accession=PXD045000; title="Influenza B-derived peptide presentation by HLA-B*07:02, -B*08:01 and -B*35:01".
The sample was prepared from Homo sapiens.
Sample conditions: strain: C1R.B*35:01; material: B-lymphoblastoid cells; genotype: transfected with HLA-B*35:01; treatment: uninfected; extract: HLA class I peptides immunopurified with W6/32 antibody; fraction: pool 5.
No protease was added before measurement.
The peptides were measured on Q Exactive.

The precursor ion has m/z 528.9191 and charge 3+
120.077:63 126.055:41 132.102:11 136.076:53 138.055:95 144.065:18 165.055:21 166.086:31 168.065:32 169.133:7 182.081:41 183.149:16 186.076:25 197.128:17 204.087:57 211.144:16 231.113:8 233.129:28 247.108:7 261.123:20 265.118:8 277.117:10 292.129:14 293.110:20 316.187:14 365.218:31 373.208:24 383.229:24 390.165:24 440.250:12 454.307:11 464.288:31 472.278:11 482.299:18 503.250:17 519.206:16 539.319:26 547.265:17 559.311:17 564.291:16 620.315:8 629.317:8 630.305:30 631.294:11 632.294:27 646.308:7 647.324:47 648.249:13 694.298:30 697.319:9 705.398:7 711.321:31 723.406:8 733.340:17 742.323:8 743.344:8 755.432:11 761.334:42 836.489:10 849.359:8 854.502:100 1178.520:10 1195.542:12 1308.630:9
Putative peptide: LPYEEEIM[Oxidation]RNQF (99%)
Calculated monoisotopic mass: 1583.7290 Da
Cleavages seen: 8 of 11
Measured neutral mass: 1583.735 Da
Fragment ions: 166.086 y1, 564.291 y4, 711.321 y5, 211.144 b2, 503.250 b4, 632.294 b5, 761.334 b6, 646.308 b10²⁺, 277.117 y2-NH3, 547.265 y4-NH3, 647.324 y5-CH4SO, 694.298 y5-NH3, 183.149 a2, 733.340 a6, 390.165 PYE internal, 519.206 PYEE internal, 648.249 PYEEE internal, 136.076 immonium Y